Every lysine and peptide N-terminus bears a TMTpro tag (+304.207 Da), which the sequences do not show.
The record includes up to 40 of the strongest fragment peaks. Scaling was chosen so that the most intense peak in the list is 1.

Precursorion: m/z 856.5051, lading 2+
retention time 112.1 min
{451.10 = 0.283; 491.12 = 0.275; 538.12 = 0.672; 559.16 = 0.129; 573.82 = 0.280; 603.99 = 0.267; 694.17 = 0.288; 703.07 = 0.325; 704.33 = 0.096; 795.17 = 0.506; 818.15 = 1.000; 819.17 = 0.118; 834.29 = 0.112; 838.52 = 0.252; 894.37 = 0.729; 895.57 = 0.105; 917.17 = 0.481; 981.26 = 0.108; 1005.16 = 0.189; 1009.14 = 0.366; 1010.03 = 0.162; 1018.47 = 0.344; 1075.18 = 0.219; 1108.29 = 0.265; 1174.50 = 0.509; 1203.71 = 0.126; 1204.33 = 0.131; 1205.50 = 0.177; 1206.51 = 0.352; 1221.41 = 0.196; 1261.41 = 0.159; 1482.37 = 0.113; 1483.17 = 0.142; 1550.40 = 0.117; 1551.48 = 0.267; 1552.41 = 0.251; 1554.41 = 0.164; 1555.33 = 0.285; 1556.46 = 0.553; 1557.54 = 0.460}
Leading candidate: GEIVDVTGVSK [99%]
Modifications: only the fixed ones; Error: -3.3 ppm; Intensity explained: 63%; Neutral mass: 1710.996 Da
Explained peaks: 451.10 [y(1)], 491.12 [b(2)], 538.12 [y(2)], 603.99 [b(3)], 694.17 [y(4)], 703.07 [b(4)], 795.17 [y(5)], 818.15 [b(5)], 819.17 [b(5) iso1], 894.37 [y(6)], 917.17 [b(6)], 1009.14 [y(7)], 1010.03 [y(7) iso1], 1018.47 [b(7)], 1075.18 [b(8)], 1108.29 [y(8)], 1174.50 [b(9)], 1204.33 [y(9)-NH3], 1221.41 [y(9)], 1261.41 [b(10)]

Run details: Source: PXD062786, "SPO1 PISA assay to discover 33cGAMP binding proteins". Sample source (organism): Bacillus phage SPO1. The study asks which proteins in Bacillus phage SPO1-infected cell lysate bind the bacterial immune signal 3′3′-cGAMP, as part of discovering the anti-CBASS protein Acb4. Lysates were incubated with buffer, 3′3′-cGAMP or 3′3′-cGG, heated across a temperature gradient, and the soluble proteins were compared by TMT-multiplexed proteome integral solubility alteration (PISA) proteomics. Experimental condition: material: phage-infected cell lysate; extract: soluble protein after heat treatment (PISA); multiplexed conditions: buffer control, 3′3′-cGAMP 200 µM, 3′3′-cGG 200 µM; heat gradient 48–58 °C. The protein sample was treated with trypsin for digestion. Fragmentation by CID; spectra measured on Orbitrap Eclipse. The fragment scans are low resolution (about ±0.5 m/z).